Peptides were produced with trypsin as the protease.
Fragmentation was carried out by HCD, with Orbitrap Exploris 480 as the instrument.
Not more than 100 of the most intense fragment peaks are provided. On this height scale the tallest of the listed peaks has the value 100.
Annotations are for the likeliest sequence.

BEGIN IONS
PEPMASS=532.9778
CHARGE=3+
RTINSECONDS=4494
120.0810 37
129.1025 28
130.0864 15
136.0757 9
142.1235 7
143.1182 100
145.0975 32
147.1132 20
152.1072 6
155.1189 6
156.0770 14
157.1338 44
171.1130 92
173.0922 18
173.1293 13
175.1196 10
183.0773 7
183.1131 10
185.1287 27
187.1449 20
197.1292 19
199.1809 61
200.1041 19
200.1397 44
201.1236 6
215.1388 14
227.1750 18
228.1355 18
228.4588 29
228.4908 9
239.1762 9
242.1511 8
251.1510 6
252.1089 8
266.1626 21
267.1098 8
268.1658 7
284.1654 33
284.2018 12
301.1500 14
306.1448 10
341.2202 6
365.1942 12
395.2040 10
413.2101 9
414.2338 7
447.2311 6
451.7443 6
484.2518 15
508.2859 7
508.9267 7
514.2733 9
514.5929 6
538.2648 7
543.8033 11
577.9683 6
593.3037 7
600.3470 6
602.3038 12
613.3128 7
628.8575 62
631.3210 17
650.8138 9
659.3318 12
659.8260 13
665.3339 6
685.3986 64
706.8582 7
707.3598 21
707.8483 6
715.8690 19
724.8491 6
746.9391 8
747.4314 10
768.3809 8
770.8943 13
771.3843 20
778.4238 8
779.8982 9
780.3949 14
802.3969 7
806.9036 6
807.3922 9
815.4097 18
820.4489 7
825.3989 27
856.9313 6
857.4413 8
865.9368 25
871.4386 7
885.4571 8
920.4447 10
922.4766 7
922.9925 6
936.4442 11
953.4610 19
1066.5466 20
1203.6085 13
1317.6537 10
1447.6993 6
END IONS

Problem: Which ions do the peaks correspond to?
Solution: {"y1 +R": 175.1196, "y5": 447.2311, "y9^2": 451.7443, "y10^2 +L": 508.2859, "y11^2 +A": 543.8033, "y12^2 +L": 600.3470, "y13^2 +G": 628.8575, "y14^2 +L": 685.3986, "b2 +NL": 228.1355, "b3 +L": 341.2202, "y9-NH3": 885.4571, "a2": 200.1397}

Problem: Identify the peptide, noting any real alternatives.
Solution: {"NLLGLALGRLEGGSAR": 0.99}